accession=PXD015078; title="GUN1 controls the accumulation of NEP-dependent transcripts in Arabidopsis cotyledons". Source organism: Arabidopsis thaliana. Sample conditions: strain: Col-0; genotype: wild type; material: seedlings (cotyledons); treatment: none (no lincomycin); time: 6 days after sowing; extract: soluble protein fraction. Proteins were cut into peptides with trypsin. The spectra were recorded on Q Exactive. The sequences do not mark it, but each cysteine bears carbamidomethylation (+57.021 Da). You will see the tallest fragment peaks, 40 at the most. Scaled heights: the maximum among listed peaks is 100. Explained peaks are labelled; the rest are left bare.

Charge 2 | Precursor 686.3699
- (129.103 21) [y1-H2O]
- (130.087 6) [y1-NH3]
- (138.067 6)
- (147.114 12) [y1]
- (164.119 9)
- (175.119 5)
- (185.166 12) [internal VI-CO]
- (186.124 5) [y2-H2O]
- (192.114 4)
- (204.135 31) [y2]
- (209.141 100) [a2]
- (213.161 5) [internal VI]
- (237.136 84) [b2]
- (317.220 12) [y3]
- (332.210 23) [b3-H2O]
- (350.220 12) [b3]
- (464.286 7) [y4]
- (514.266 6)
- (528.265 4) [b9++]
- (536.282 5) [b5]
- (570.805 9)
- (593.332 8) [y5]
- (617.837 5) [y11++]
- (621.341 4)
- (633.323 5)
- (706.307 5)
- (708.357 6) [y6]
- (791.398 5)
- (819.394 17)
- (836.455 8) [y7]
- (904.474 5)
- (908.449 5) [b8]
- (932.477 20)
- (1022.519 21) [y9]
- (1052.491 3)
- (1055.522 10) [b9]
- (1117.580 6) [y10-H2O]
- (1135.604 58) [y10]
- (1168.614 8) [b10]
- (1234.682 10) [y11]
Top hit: HVIGEKDEFIGK (99%)
Modified residues: none
Elemental formula: C62H98N16O19
Monoisotopic mass: 1370.7194 Da
Protein: Triosephosphate isomerase, chloroplastic (TIM, Q9SKP6)
Protein positions: 160-171
Protein's organism: Arabidopsis thaliana
Measured neutral mass: 1370.725 Da